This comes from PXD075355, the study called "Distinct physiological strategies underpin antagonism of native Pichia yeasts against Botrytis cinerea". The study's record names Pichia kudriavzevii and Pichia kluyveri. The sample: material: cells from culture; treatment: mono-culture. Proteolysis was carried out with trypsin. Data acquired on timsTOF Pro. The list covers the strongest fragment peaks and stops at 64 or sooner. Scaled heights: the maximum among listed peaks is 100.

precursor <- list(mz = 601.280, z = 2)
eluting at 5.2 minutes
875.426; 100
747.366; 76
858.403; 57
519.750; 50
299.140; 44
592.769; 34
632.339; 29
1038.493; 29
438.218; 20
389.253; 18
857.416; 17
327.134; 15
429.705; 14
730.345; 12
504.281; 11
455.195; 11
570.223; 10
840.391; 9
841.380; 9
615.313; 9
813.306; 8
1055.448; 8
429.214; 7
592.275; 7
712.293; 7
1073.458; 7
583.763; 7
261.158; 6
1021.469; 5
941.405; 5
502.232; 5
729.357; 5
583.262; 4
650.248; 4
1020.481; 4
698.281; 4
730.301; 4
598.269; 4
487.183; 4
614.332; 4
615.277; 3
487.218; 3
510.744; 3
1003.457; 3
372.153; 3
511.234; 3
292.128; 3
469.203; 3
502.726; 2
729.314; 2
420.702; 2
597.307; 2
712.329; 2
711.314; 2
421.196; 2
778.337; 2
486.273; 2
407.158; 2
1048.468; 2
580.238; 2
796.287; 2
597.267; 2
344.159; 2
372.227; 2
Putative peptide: YYQDQDKNK
Assignment confidence: near certain
Lower-ranked matches: none found
Modified residues: none
Formula: C52H76N14O19
Monoisotopic mass: 1200.5411 Da
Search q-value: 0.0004
Order taken from the database: none
Peak assignments: y7 (875.426), y6 (747.366), y7-NH3 (858.403), y8 2+ (519.750), a2 (299.140), parent-NH3 2+ (592.769), y5 (632.339), y8 (1038.493), y7 2+ (438.218), y3 (389.253), y7-H2O (857.416), b2 (327.134), y7-NH3 2+ (429.705), y6-NH3 (730.345), y4 (504.281), b3 (455.195), b4 (570.223), y5-NH3 (615.313), b6 (813.306), b8 (1055.448), y7-H2O 2+ (429.214), parent-H2O 2+ (592.275), y2 (261.158), y8-NH3 (1021.469), b7 (941.405), y6-H2O (729.357), y8-H2O (1020.481), b5 (698.281), internal-QDQD (487.183), y5-H2O (614.332), internal-DQDK (487.218), y8-H2O 2+ (510.744), internal-QDQ (372.153), y8-NH3 2+ (511.234), internal-YQ (292.128), y4-H2O (486.273), internal-YQD (407.158), b6-NH3 (796.287), y3-NH3 (372.227)